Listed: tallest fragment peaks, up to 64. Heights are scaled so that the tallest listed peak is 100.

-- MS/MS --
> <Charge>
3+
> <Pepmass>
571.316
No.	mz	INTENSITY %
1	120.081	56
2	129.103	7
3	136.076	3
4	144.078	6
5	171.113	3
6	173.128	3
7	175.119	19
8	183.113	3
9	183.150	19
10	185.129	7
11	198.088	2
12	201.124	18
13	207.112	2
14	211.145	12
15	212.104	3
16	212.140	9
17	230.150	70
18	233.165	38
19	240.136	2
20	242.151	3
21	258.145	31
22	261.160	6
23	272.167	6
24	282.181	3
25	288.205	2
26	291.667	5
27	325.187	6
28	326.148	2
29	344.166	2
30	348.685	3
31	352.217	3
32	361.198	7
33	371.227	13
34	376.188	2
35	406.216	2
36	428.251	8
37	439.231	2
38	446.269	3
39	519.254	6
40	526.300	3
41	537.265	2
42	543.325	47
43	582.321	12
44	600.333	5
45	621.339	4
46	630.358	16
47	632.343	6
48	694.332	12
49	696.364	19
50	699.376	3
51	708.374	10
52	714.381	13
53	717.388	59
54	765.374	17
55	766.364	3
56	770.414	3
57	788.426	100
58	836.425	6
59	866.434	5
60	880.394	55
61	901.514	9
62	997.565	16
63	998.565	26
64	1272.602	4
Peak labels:
171.113  internal LG
175.119  y1
183.150  internal PL-CO
185.129  internal LA
211.145  internal PL
212.104  internal NP
230.150  a2
240.136  b2-H2O
242.151  internal LGA
258.145  b2
272.167  y5++
282.181  internal PLA
288.205  y2
325.187  internal NPL
371.227  b3
428.251  b4
446.269  y4
526.300  y5-NH3
543.325  y5
582.321  b6-H2O
600.333  b6
630.358  y6
696.364  b7-H2O
699.376  y7-H2O
714.381  b7
717.388  y7
770.414  y8-H2O
788.426  y8
901.514  y9
998.565  y10
Plausible peptides:
1) [Carbamidomethyl]-SILGATNPLASSPGTIR (prob. 0.70)

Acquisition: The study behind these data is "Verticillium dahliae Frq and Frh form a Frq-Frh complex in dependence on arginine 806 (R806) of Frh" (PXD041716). Sample: Verticillium dahliae JR2. Sample conditions: strain: JR2; material: mycelium; medium: simulated xylem medium; time: 2 days; extract: GFP pull-down eluate. Proteolysis: trypsin. Instrument of acquisition: Q Exactive HF. Processing: isotope clusters collapsed and converted to charge 1; other peaks left as measured.